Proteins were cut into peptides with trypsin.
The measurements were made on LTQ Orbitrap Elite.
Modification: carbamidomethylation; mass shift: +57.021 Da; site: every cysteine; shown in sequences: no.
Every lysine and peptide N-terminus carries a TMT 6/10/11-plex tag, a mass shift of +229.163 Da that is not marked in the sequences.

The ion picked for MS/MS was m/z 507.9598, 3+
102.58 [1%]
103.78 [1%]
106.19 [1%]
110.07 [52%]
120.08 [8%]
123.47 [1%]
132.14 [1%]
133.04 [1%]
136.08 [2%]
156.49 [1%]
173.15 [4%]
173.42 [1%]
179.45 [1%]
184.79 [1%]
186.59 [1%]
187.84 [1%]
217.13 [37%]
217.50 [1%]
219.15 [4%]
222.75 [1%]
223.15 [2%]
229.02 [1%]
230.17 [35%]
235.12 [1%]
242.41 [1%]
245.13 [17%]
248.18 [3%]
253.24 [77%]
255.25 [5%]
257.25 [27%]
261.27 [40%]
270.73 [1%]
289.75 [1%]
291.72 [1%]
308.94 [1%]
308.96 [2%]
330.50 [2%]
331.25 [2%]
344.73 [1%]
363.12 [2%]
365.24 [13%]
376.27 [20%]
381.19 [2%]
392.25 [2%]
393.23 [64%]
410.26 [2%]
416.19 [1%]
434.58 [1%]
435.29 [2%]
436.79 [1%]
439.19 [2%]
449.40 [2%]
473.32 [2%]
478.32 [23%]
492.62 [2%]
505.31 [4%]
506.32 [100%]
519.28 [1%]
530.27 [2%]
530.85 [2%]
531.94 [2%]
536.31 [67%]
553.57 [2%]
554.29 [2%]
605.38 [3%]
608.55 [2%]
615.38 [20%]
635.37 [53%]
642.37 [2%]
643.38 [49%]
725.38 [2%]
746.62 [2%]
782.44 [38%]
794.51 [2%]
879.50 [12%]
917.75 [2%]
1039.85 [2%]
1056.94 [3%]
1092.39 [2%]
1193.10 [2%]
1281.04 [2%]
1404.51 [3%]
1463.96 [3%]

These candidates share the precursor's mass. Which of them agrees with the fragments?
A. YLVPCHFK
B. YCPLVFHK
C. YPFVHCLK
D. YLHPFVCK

Answer: D
Match counts for b and y ions: 4 for A, 3 for B, 2 for C and 8 for D.

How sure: 99%
Peak labels: immonium H at 110.07, immonium F at 120.08, immonium C(cam) at 133.04, immonium Y at 136.08, int PF-CO at 217.13, cleaved tag at 230.17, int HP at 235.12, int PF at 245.13, a1 at 365.24, y1 at 376.27, b1 at 393.23, a2 at 478.32, b2 at 506.32, y2-NH3 at 519.28, y2 at 536.31, a3 at 615.38, y3 at 635.37, b3 at 643.38, y4 at 782.44, y5 at 879.50